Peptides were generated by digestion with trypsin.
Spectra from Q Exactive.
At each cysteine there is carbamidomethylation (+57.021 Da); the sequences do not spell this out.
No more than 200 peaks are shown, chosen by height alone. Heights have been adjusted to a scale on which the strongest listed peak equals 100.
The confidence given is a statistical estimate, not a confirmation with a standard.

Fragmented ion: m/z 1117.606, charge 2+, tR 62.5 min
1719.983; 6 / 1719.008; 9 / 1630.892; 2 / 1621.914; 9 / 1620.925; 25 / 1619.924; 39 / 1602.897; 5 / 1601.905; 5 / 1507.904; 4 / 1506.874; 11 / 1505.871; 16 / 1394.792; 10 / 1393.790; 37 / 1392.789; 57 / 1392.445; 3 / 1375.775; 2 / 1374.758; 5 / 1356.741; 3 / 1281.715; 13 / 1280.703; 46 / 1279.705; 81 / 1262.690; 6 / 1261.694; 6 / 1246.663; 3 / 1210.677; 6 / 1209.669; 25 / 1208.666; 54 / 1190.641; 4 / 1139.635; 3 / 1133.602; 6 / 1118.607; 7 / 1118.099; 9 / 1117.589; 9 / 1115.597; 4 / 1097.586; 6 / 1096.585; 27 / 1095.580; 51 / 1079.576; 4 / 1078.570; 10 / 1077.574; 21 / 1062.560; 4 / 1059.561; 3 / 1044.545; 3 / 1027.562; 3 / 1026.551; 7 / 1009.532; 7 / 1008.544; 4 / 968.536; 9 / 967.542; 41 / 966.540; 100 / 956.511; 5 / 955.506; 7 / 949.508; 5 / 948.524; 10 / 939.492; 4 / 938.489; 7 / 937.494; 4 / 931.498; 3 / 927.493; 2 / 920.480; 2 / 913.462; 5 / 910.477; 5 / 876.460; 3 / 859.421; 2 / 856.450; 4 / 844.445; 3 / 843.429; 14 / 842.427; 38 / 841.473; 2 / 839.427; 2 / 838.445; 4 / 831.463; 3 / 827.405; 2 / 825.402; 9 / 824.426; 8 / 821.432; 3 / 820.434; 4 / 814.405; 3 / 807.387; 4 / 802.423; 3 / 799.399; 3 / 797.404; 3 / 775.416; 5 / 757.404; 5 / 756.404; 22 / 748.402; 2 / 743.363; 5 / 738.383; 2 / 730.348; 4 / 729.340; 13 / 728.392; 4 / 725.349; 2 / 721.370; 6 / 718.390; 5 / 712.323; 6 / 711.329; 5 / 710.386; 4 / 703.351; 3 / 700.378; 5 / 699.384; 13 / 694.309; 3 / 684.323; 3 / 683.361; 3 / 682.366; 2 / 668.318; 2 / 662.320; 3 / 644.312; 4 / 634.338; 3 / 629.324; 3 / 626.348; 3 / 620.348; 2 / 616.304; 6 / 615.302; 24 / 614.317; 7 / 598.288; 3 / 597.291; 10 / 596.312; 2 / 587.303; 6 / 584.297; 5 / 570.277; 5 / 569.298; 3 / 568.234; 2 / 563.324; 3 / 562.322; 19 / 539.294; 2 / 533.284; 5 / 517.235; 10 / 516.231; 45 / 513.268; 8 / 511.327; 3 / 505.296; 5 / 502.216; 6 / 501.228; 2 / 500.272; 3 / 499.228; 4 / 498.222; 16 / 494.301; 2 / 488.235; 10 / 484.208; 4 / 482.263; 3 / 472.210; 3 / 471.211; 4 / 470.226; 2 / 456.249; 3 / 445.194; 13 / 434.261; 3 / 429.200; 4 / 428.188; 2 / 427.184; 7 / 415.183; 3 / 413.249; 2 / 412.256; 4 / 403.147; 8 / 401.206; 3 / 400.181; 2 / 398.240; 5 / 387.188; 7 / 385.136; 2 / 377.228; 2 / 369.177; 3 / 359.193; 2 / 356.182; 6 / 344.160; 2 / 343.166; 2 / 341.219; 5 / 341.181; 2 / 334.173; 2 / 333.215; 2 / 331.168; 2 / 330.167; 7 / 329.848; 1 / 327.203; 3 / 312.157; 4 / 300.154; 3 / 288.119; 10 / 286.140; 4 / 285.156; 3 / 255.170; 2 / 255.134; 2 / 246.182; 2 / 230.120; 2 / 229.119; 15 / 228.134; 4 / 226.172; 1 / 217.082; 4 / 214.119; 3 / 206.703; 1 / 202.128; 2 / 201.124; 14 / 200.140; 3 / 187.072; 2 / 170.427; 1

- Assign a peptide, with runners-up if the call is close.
  DLTDAVNLLAIEPLGHGATSVK
Match confidence: 0.99

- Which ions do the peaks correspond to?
  internal DA 187.07, internal NL-CO 200.14, a_2 201.12, a_2 iso1 202.13, internal VN 214.12, internal TD 217.08, internal NL 228.13, b_2 229.12, b_2 iso1 230.12, y_2 246.18, internal AVN 285.16, internal DAV 286.14, internal TDA 288.12, b_3-H2O 312.16, internal VNL 327.20, b_3 330.17, b_3 iso1 331.17, y_3 333.22, internal NLL 341.22, internal ATSV 359.19, internal TDAV 387.19, internal AVNL 398.24, internal DAVN 400.18, internal LTDA 401.21, internal NLLA 412.26, b_4-H2O 427.18, b_4-H2O iso1 428.19, y_4 434.26, b_4 445.19, a_5 488.24, b_5-H2O 498.22, b_5-H2O iso1 499.23, y_5 505.30, b_5 516.23, b_5 iso1 517.24, internal PLGHGA 533.28, y_11-H2O++ 539.29, y_6 562.32, y_6 iso1 563.32, a_6 587.30, b_6-H2O 597.29, b_6 615.30, b_6 iso1 616.30, y_7 699.38, b_7-H2O 711.33, b_7-NH3 712.32, b_7 729.34, b_7 iso1 730.35, y_8 756.40, y_8 iso1 757.40, b_8-NH3 825.40, b_8 842.43, b_8 iso1 843.43, b_17-H2O++ 856.45, b_9-H2O 937.49, b_9-NH3 938.49, b_9-NH3 iso1 939.49, y_10-H2O 948.52, y_10-NH3 949.51, b_9 955.51, b_9 iso1 956.51, y_10 966.54, y_10 iso1 967.54, y_10 iso2 968.54, b_10-H2O 1008.54, b_10-NH3 1009.53, b_10 1026.55, b_10 iso1 1027.56, b_21++ 1044.55, y_11-H2O 1077.57, y_11-H2O iso1 1078.57, y_11-H2O iso2 1079.58, y_11 1095.58, y_11 iso1 1096.59, y_11 iso2 1097.59, b_11 1139.64, y_12 1208.67, y_12 iso1 1209.67, y_12 iso2 1210.68, y_13-H2O 1261.69, y_13-H2O iso1 1262.69, y_13 1279.71, y_13 iso1 1280.70, y_13 iso2 1281.72, y_14 1392.79, y_14 iso1 1393.79, y_14 iso2 1394.79, y_15 1505.87, y_15 iso1 1506.87, y_16-H2O 1601.91, y_16-H2O iso1 1602.90, y_16 1619.92, y_16 iso1 1620.93

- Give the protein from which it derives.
  AB hydrolase-1 domain-containing protein (FUG_LOCUS89299, A0A2H3HI74, Gibberella zeae), residues 54 to 75.

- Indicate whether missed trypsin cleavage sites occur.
  Missed cleavages: none.

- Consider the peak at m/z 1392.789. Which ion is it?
  m/z 1392.789 is identified as y_14, representing the last 14 residues (LAIEPLGHGATSVK), charge 1+.